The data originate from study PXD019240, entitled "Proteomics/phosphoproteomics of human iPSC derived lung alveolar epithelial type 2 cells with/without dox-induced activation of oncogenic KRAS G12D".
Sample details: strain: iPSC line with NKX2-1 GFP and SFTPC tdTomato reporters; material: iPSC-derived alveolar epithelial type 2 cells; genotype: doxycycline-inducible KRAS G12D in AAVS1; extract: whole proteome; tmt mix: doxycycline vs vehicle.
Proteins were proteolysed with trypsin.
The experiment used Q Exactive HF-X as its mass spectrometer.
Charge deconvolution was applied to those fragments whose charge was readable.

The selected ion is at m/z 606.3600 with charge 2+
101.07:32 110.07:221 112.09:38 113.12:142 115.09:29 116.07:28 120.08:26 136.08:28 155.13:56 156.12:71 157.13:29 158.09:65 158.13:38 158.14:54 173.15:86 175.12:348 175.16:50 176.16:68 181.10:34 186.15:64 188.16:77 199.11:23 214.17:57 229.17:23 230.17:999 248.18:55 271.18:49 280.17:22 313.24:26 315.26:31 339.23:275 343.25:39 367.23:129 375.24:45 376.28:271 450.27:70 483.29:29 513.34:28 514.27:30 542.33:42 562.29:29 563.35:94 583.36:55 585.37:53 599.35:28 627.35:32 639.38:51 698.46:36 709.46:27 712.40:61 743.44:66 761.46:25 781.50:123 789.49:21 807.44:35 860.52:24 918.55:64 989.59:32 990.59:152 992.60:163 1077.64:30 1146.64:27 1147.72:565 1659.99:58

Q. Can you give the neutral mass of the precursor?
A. 1210.705 Da, obtained as 2 × (m/z − 1.00728).

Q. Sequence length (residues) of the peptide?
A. Residue count: 8.

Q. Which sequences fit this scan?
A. [TMT6plex]-HM[Oxidation]LPTVLR
Match confidence: 98%

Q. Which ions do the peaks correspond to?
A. 110.07 imm H, 112.09 imm R-NH3, 158.09 y1-NH3, 175.12 y1, 230.17 whole tag, 271.18 y2-NH3, 339.23 a1, 367.23 b1, 450.27 b2-CH4SO, 514.27 b2, 563.35 b3-CH4SO, 585.37 y5, 627.35 b3, 698.46 y6, 761.46 b5-CH4SO, 781.50 y7-CH4SO, 807.44 b5-H2O, 860.52 b6-CH4SO

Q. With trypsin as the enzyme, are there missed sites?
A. None.

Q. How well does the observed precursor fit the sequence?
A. Since the calculated m/z is 606.3602, the error works out to -0.4 ppm.

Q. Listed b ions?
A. b1, b2 and b3.

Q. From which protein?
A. Serine/threonine-protein phosphatase 2A 65 kDa regulatory subunit A alpha isoform (PPP2R1A, P30153), residues 520 to 527.